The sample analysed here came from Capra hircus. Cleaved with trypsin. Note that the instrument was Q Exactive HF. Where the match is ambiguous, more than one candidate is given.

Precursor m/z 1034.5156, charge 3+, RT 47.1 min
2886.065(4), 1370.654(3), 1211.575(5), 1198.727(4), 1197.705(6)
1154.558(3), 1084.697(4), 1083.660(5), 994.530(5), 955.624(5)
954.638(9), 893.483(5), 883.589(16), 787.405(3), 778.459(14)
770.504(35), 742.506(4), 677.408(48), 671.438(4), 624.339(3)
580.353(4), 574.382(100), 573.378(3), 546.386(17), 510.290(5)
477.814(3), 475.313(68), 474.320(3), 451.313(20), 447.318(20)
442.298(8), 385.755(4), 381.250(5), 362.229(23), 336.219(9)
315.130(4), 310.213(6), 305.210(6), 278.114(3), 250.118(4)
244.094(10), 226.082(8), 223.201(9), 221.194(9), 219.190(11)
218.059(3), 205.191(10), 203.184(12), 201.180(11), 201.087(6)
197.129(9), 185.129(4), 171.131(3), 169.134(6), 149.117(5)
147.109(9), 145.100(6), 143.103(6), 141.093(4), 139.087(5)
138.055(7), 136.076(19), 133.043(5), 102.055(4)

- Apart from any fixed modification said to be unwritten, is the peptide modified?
  Yes, the peptide is modified: an iTRAQ 8-plex tag on the N-terminus, carbamidomethylation on C17 and an iTRAQ 8-plex tag on K23.

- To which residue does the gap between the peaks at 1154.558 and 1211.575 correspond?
  Spacing 57.017 -> glycine (G), residue mass 57.021.

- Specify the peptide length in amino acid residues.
  Peptide length = 23 residues.

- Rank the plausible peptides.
  1. [iTRAQ8plex]-GLVPVLAENYENEGTGC[Carbamidomethyl]TDTPEK[iTRAQ8plex] (confidence 0.99)

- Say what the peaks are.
    451.313 y1
  580.353 y2
  677.408 y3
  778.459 y4
  893.483 y5
  994.530 y6
  1154.558 y7
  1211.575 y8
  1370.654 y22++
  362.229 b1
  475.313 b2
  574.382 b3
  671.438 b4
  770.504 b5
  883.589 b6
  954.638 b7
  1083.660 b8
  1197.705 b9
  447.318 a2
  546.386 a3
  742.506 a5
  169.134 int(VP-CO)
  185.129 int(LA)
  197.129 int(VP)
  201.087 int(AE)
  218.059 int(GC[Carbamidomethyl])
  250.118 int(NY-CO)
  278.114 int(NY)
  315.130 int(AEN)
  510.290 int(PVLAE)
  102.055 imm. E
  133.043 imm. C(cam)
  136.076 imm. Y
  305.210 tag ion

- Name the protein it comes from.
  Serotransferrin (A0A8C2P2V7), residues 426 to 448; it is shared, with other genes numbering 1.

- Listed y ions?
  y1, y2, y3, y4, y5, y6, y7, y8 and y22.

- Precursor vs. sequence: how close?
  Expected m/z 1034.5234; deviation -7.6 ppm.

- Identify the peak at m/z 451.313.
  That peak, m/z 451.313, is y1: the last residue (K), charge 1+.